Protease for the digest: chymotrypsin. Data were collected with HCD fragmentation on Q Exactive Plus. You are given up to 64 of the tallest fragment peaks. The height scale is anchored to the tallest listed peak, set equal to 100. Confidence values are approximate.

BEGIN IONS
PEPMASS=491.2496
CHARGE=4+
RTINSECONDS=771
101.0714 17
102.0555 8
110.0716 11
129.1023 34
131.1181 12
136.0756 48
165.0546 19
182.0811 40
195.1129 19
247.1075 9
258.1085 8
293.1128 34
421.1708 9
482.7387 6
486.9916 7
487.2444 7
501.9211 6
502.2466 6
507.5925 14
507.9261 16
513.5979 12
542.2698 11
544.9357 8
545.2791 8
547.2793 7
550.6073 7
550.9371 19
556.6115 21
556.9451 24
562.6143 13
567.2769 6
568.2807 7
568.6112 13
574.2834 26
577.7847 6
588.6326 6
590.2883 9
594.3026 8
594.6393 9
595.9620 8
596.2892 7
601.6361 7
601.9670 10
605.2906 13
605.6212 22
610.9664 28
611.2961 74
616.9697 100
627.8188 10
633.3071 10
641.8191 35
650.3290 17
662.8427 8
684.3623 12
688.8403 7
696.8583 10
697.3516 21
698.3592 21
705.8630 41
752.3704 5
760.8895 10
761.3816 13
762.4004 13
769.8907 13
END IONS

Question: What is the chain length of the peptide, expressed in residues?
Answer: Residues: 15.

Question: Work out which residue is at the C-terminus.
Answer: Tyrosine, i.e. Y.

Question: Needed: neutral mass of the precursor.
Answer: A neutral mass of 1960.969 Da follows from (m/z − 1.00728) × 4.

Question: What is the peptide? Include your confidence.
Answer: IQREQQQREQAKQEY
Confidence: secure, 99%

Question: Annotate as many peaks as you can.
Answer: y(14)^3 at 616.97 | imm. Y at 136.08 | y(1) at 182.08 | y(2)-H2O at 293.11 | y(13)^3 at 574.28 | b(11)^2 at 698.36 | imm. Q at 101.07 | b(12)^2 at 762.40 | QREQ internal at 542.27 | b(14)^3 isotope at 594.64 | y(3)-H2O at 421.17 | y(9)^2 at 590.29 | imm. E at 102.06 | b(10)^2 at 662.84 | b(14)^3 at 594.30 | parent-NH3^4 at 486.99 | parent-NH3^4 isotope at 487.24 | y(4) at 567.28

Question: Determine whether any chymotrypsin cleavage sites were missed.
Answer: None.

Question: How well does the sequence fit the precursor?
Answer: By calculation the m/z is 491.2502, which means an error of -1.1 ppm.